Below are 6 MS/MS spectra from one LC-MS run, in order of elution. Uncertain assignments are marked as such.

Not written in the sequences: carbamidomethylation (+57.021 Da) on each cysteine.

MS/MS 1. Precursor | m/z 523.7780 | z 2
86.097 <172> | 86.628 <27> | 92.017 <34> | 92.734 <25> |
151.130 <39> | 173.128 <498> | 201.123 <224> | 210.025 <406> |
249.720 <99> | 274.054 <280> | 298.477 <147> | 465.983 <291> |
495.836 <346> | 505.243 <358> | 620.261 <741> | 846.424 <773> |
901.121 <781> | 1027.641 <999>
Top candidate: SILLDENSR, moderate, 75%
Assigned peaks: imm(L/I) 86.097, a2 173.128, b2 201.123, y4 505.243, y5 620.261, y7 846.424

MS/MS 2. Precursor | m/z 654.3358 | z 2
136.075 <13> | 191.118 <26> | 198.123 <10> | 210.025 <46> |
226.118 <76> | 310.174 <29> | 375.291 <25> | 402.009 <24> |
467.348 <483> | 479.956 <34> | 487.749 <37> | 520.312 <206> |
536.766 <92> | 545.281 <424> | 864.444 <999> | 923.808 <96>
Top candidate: FAPQGASEPIYK, moderate, 80%
Assigned peaks: imm(Y) 136.075, a2 191.118, internal PQ-28 198.123, internal PQ 226.118, y2 310.174, y9-18^2+ 487.749, y4 520.312, y10-17^2+ 536.766, y10^2+ 545.281, y8 864.444

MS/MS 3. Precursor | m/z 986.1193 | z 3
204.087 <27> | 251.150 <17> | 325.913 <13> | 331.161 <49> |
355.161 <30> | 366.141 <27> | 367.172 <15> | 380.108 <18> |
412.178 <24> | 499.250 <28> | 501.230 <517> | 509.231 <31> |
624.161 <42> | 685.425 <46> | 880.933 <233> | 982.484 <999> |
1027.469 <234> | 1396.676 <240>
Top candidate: not identified

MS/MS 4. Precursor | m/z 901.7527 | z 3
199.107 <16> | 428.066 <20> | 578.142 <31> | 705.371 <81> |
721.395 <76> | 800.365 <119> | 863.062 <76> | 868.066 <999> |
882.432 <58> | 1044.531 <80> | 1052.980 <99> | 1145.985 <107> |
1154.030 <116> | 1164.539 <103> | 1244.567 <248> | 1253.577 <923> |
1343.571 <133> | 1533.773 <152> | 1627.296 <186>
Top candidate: no reliable match

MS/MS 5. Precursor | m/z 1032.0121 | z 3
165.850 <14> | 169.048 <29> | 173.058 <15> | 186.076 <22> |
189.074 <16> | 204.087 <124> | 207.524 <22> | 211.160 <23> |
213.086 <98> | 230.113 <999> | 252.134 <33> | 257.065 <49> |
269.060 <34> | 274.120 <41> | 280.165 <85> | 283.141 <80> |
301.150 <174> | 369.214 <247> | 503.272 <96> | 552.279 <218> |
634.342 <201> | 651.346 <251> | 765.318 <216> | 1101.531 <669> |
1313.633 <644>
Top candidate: none found

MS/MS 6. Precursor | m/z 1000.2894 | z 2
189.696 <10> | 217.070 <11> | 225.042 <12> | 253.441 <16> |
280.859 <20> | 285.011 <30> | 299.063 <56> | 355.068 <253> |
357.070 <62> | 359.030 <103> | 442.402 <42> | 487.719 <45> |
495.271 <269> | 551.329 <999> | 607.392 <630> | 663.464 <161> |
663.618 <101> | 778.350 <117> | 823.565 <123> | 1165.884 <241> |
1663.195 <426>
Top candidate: not identified

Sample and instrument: In terms of species, the sample is from Clavibacter nebraskensis NCPPB 2581. Protease: trypsin. MS used: Q Exactive.